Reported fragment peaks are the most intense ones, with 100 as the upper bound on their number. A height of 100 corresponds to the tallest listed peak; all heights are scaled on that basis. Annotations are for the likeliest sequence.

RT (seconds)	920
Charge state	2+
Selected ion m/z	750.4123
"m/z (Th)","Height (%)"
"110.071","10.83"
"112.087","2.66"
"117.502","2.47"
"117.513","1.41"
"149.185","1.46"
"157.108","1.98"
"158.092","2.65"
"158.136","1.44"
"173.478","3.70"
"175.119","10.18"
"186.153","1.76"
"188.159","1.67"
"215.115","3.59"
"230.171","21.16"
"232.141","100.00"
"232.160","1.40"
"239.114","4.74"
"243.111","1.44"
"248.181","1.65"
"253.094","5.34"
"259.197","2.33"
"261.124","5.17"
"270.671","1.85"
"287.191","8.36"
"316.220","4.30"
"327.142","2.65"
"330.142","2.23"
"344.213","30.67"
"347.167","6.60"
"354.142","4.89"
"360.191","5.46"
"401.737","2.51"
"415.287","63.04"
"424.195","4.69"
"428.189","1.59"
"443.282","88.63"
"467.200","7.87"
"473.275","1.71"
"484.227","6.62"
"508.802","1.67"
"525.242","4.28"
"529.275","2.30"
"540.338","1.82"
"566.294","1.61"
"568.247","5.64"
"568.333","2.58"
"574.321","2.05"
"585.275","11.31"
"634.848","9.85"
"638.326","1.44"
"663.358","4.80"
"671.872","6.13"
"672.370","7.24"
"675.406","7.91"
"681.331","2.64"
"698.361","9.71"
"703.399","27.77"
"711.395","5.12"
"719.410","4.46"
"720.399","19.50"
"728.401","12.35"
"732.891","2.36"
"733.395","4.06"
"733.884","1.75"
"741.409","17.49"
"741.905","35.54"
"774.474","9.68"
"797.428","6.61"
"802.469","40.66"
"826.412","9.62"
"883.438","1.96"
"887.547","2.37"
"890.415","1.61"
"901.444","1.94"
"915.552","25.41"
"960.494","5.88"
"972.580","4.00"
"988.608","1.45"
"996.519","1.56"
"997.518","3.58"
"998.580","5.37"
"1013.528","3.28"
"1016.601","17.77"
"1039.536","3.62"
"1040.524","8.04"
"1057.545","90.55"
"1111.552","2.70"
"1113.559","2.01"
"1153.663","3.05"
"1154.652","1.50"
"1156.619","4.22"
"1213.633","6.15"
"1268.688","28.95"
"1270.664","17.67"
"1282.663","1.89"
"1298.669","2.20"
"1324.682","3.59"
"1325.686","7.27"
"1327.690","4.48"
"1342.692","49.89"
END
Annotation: [(175.119, "y1"), (232.141, "y2"), (347.167, "y3"), (484.227, "y4"), (585.275, "y5"), (698.361, "y6"), (797.428, "y7"), (960.494, "y8"), (1057.545, "y9"), (529.275, "y9 2+"), (1156.619, "y10"), (1213.633, "y11"), (287.191, "b1"), (344.213, "b2"), (443.282, "b3"), (540.338, "b4"), (703.399, "b5"), (802.469, "b6"), (915.552, "b7"), (1016.601, "b8"), (1153.663, "b9"), (1268.688, "b10"), (634.848, "b10 2+"), (663.358, "b11 2+"), (157.108, "y1-H2O"), (158.092, "y1-NH3"), (215.115, "y2-NH3"), (330.142, "y3-NH3"), (467.200, "y4-NH3"), (568.247, "y5-NH3"), (681.331, "y6-NH3"), (1039.536, "y9-H2O"), (1040.524, "y9-NH3"), (998.580, "b8-H2O"), (568.333, "b9-H2O 2+"), (259.197, "a1"), (316.220, "a2"), (415.287, "a3"), (675.406, "a5"), (774.474, "a6"), (988.608, "a8"), (741.409, "precursor-H2O 2+"), (741.905, "precursor-NH3 2+"), (239.114, "internal TH"), (253.094, "internal HD"), (261.124, "internal PY"), (354.142, "internal THD"), (360.191, "internal VPY"), (473.275, "internal PYVI"), (574.321, "internal PYVIT"), (110.071, "imm(H)"), (112.087, "imm(R-NH3)"), (230.171, "whole tag")]
Candidate sequences:
1) [+229.1629]-GGVPYVITHDGR (near certain, 99%)
Theoretical neutral mass: 1498.8095 Da; Mass error: +0.4 ppm; Share of listed intensity explained: 78%; Bond coverage: 11 of 11; Protein: 40S ribosomal protein S4 (CHLRE_06g308250v5, A8IMP6); Position in protein: 134-145; Protein's organism: Chlamydomonas reinhardtii; Precursor neutral mass: 1498.810 Da; Order not fixed by the main ion series: none

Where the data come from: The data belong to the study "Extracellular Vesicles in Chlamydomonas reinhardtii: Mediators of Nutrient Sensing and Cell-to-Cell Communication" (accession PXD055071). Origin (species): Chlamydomonas reinhardtii. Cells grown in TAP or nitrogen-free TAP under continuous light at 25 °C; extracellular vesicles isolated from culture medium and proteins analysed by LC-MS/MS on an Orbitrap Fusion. Experimental condition: material: extracellular vesicles from culture medium. The digest was prepared with trypsin. Mass spectrometer: Orbitrap Fusion. Fragmentation method: HCD.